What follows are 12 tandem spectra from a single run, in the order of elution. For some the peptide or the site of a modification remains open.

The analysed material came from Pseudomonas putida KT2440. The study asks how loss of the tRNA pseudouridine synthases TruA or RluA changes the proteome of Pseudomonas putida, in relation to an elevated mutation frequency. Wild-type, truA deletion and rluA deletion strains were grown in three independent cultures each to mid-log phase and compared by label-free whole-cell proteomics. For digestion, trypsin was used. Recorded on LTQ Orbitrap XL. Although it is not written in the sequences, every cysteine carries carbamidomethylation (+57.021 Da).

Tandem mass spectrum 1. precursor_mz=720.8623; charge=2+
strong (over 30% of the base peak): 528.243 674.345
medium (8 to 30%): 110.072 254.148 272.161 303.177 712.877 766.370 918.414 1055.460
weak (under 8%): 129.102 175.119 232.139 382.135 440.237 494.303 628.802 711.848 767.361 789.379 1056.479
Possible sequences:
1. LASLHEDPHHAGR picked at isotope +1	99%
Mods: none; Bond coverage: 9 of 12
Peak labels: y6 at 674.35 | y9^2 at 528.24 | b7 at 766.37 | y8 at 918.41 | b3 at 272.16 | imm. H at 110.07 | y9 at 1055.46 | y3 at 303.18 | b3-H2O at 254.15 | y1 at 175.12 | y7 at 789.38 | y4 at 440.24 | y2 at 232.14 | internal-HED at 382.14 | precursor-NH3^2 at 711.85

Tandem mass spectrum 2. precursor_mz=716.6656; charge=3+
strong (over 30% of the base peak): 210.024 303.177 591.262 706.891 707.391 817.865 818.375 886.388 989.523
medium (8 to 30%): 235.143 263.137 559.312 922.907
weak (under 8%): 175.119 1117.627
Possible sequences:
1. VYLHCQDAEQRSELDQR picked at isotope +1	90%
Mods: only the fixed ones; Bond coverage: 5 of 16
Peak labels: y2 at 303.18 | y13^2 at 817.87 | y14^3 at 591.26 | y14^2 at 886.39 | a2 at 235.14 | b15^2 at 922.91 | b2 at 263.14 | y1 at 175.12

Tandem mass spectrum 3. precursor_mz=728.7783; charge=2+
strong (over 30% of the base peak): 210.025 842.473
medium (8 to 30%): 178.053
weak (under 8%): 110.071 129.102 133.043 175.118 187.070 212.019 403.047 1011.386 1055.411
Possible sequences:
1. EGVCGSDGMNMN[+0.9840]GK	40%
2. EGVCGSDGMN[+0.9840]MNGK	15%
These differ only in where the modification sits.
Peak labels, assuming the first: imm. C(cam) at 133.04 | y10 at 1011.39 | b2 at 187.07 | y1-H2O at 129.10

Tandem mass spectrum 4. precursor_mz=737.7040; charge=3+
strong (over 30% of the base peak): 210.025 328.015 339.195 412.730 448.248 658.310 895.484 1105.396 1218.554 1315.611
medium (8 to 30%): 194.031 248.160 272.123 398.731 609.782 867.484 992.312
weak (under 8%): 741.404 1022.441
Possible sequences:
1. GRVHINFAPPVTEYHEDTK picked at isotope +1	90%
Mods: none; Bond coverage: 6 of 18
Peak labels: y11^2 at 658.31 | b8 at 895.48 | b7^2 at 412.73 | b6^2 at 339.20 | y11 at 1315.61 | b8^2 at 448.25 | y10 at 1218.55 | y2 at 248.16 | y10^2 at 609.78 | y8 at 1022.44

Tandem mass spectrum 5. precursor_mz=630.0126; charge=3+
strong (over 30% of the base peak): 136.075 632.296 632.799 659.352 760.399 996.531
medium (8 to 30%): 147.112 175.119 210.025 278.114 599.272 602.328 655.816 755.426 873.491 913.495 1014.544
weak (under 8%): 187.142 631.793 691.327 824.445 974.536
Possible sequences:
1. KALVDLDSATLTGPQMVK picked at isotope +1	90%
Mods: none; Bond coverage: 7 of 17
Peak labels: y7 at 760.40 | y6 at 659.35 | b10-H2O at 996.53 | y5 at 602.33 | b10 at 1014.54 | b9 at 913.50 | y1 at 147.11 | b7 at 755.43 | y8 at 873.49 | b8-H2O at 824.45 | y9 at 974.54

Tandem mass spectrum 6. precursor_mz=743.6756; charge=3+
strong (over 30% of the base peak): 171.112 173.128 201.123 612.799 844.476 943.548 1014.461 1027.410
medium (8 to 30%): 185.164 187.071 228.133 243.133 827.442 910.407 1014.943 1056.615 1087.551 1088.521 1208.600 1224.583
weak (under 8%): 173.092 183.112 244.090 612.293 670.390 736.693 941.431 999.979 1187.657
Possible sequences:
1. TVFVDHGQGFISMFCHMSK picked at isotope +1	60%
Peak labels: a2 at 173.13 | b2 at 201.12 | y17^2 at 1014.46 | y8 at 1027.41 | b10 at 1088.52 | b2-H2O at 183.11 | b9 at 941.43

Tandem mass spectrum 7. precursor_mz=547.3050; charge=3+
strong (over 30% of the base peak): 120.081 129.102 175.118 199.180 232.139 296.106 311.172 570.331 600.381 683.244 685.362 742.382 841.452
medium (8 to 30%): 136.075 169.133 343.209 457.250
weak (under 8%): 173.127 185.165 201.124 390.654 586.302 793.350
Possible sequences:
1. LLGAACVIVGDLNPAR picked at isotope +1	99%
Mods: only the fixed ones; Bond coverage: 8 of 15
Peak labels: y7 at 742.38 | y8 at 841.45 | b7 at 685.36 | y5 at 570.33 | y1 at 175.12 | a2 at 199.18 | y3 at 343.21 | y4 at 457.25 | b6 at 586.30

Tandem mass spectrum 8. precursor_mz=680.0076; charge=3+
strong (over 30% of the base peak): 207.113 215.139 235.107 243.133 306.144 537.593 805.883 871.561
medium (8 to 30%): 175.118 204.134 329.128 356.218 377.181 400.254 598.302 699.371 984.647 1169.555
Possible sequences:
1. LELAPCAIDDLLDHAQSR picked at isotope +1	90%
Mods: only the fixed ones; Bond coverage: 6 of 17
Peak labels: b2 at 243.13 | y14^2 at 805.88 | a2 at 215.14 | b3 at 356.22 | y5 at 598.30 | internal-APC at 329.13 | y1 at 175.12 | y10 at 1169.56

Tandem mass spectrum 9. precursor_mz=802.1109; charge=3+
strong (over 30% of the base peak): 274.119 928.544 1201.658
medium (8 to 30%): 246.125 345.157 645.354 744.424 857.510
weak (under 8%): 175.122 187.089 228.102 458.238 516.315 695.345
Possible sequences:
1. EMGILTVAVVTRPFPFEGRKR picked at isotope +1	40%
Peak labels: y10^2 at 645.35 | y1 at 175.12

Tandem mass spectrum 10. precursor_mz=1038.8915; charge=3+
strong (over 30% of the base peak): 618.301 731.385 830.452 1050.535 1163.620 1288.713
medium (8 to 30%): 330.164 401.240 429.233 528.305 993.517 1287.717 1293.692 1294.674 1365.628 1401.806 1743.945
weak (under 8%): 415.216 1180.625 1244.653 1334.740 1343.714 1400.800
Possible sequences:
1. LTDVVVQQGSQSKPLAEGLLGYVLPGASMR picked at isotope +1	75%
2. LTDVVVQQ[+0.9840]GSQSKPLAEGLLGYVLPGASMR	5%
3. LTDVVVQQGSQ[+0.9840]SKPLAEGLLGYVLPGASMR	5%
Peak labels, assuming the first: y10 at 1050.54 | y6 at 618.30 | y7 at 731.39 | y11 at 1163.62 | y8 at 830.45 | b5 at 528.31 | b4 at 429.23 | y9 at 993.52 | b3 at 330.16 | y25^2 at 1293.69 | a4 at 401.24 | y17 at 1743.95 | internal-TDVV at 415.22

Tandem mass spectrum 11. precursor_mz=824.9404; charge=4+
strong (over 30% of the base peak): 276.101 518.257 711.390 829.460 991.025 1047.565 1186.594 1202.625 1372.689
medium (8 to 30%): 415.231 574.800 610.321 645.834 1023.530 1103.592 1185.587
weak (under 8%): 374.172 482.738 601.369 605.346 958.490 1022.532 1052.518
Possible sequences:
1. VRGAHNQSNALAALALGHAAGLPFEPMLEALR picked at isotope +1	90%
Mods: none; Bond coverage: 10 of 31
Peak labels: y7 at 829.46 | b10^2 at 518.26 | y10 at 1202.63 | b22^2 at 1047.57 | y10-NH3 iso1 at 1186.59 | b21^2 at 991.03 | y7^2 at 415.23 | b12^2 at 610.32 | y10-NH3 at 1185.59 | b11^2 at 574.80 | b13^2 at 645.83 | y5 at 601.37 | internal-PFE at 374.17 | b9^2 at 482.74 | y8 at 958.49

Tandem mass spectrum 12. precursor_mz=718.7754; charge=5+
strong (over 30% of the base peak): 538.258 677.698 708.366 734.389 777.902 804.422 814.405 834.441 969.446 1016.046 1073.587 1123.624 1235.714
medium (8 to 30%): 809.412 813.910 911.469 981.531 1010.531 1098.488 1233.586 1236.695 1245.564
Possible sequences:
1. IAVSAIRNPAELPWKAEAIDVVFECTGLFTDR picked at isotope +1	70%
2. IAVSAIRNPAELPWAAEKIDVVFECTGLFTDR picked at isotope +1	15%
The fragments do not clearly separate these candidates.
Peak labels, assuming the first: b20^2 at 1073.59 | y6 at 708.37 | y4 at 538.26 | y8 at 969.45 | b12 at 1235.71 | y7 at 809.41 | y9 at 1098.49 | y10 at 1245.56